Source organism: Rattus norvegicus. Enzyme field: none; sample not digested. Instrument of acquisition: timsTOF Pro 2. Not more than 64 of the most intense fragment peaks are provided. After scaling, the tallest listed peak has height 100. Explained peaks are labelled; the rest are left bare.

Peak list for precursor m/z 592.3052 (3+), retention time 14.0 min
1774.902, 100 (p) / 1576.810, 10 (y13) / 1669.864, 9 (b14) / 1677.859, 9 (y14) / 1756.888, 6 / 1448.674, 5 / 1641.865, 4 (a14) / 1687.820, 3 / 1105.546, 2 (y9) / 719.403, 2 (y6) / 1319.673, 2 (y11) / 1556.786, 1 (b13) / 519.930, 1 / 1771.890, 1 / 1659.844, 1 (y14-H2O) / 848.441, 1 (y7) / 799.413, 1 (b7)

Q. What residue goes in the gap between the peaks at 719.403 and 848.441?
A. The residue matching the gap of 129.038 is glutamate (E), residue mass 129.043.

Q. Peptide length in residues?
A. It has 15 residues.

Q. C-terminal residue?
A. Serine (S)

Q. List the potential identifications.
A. PTKETIEQEKRSEIS (99%)

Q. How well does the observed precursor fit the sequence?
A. The mass error is -9.6 ppm, as the calculated m/z is 592.3109.